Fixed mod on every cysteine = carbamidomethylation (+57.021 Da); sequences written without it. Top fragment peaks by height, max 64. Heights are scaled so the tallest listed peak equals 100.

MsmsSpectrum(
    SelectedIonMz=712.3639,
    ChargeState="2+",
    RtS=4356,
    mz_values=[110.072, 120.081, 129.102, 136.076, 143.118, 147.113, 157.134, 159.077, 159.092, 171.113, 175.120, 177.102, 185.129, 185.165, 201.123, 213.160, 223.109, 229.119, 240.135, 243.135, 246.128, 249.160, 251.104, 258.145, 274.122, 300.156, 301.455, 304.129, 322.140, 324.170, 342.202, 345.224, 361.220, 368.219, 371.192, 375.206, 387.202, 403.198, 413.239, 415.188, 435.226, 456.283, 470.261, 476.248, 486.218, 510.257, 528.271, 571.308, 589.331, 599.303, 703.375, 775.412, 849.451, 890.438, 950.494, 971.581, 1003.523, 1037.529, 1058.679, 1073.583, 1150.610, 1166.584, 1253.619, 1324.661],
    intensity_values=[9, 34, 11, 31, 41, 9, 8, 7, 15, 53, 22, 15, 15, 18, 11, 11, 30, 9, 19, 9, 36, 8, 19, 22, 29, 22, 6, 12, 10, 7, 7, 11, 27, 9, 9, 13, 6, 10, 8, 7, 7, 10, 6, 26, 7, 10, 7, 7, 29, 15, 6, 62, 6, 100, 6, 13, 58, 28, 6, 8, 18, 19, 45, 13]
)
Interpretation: VASYLDWIDSVR 0.99
Chemical formula: C65H98N16O20 | Mass error: -0.8 ppm | Bonds covered: 10 of 11 | Taxon: Danio rerio | Measured neutral mass: 1422.713 Da
Ion assignments:
175.12 → y1 +R
361.22 → y3 +SV
476.25 → y4 +D
589.33 → y5 +I
775.41 → y6 +W
890.44 → y7 +D
1003.52 → y8 +L
1166.58 → y9 +Y
1253.62 → y10 +S
1324.66 → y11 +A
171.11 → b2 +VA
258.15 → b3 +S
240.14 → b3-18
403.20 → b4-18
143.12 → a2
159.08 → int. AS
201.12 → int. LD-28
223.11 → int. SY-28
229.12 → int. LD
251.10 → int. SY
304.13 → int. ASY-18
322.14 → int. ASY
435.23 → int. ASYL
136.08 → imm Y
159.09 → imm W

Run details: Sample from Danio rerio. Digestion enzyme: trypsin. Fragmentation by HCD; spectra measured on Q Exactive HF.